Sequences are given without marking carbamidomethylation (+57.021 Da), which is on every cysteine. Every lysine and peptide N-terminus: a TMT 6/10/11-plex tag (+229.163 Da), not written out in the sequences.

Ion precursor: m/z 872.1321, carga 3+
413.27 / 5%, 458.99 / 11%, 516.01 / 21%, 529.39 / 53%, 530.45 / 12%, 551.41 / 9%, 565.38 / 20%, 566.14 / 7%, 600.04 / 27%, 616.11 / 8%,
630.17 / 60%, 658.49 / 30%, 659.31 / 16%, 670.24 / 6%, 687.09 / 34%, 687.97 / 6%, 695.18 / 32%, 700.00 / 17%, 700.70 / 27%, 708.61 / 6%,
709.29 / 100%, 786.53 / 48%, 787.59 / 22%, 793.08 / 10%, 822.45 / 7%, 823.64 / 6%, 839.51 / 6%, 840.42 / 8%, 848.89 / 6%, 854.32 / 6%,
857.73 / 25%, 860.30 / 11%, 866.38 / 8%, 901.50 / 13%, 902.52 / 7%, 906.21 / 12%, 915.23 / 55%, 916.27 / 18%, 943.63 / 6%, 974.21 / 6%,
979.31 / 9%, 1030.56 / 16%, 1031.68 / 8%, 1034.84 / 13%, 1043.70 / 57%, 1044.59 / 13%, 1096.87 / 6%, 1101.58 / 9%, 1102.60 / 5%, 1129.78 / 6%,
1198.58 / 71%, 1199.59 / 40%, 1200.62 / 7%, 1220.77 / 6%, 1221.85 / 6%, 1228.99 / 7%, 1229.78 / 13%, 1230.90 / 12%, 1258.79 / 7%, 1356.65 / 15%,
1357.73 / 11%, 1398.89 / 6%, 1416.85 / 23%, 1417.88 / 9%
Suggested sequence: IKSENVEGTPAEDGAEPGSLR
Confidence: firm, 99%
Mods: only the fixed ones; Formula: C105[13C]8H186N28[15N]2O40; Calculated mass: 2613.3652 Da; Error: +3.6 ppm; Explained intensity: 72%; Bond coverage: 13 of 20; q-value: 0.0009; Source protein: DNA topoisomerase 2-alpha (Top2a, Q01320); Observed mass: 2613.374 Da; Residues whose order the peaks leave open: I1-K2, S3-E4, N5-V6, G8-T9, P17-L20
Marked peaks:
709.29	b9^2
1198.58	y12
630.17	b7^2
1043.70	b16^2
915.23	b13^2
529.39	y5
786.53	y8
1199.59	y12+i
658.49	y6 or b8^2
600.04	y12^2
700.70	b2
857.73	b12^2
1416.85	b9
516.01	y10^2 or b5^2
565.38	b6^2
1030.56	y10
1356.65	y14
901.50	y9
530.45	y5+i
1357.73	y14+i
458.99	b4^2
793.08	y16^2 or b11^2
1417.88	b9+i
551.41	y11^2
979.31	b15^2
1101.58	y11
1031.68	y10+i
866.38	prec-H2O^3
1258.79	b7
902.52	y9+i
1220.77	b20^2
943.63	b14^2
1398.89	b9-H2O
1129.78	b6
1102.60	y11+i

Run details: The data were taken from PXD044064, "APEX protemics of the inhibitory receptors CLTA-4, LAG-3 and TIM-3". The sample is from Mus musculus. Sample details: strain: CL4 TCR transgenic BALB/c; material: CD8+ cytotoxic T cells; medium: IL-2 medium; extract: streptavidin pull-down of APEX2 biotinylated proteins. The peptides result from digestion with trypsin. These are CID spectra acquired on Orbitrap Fusion. Fragments were measured at unit resolution, so match them within 0.5 m/z.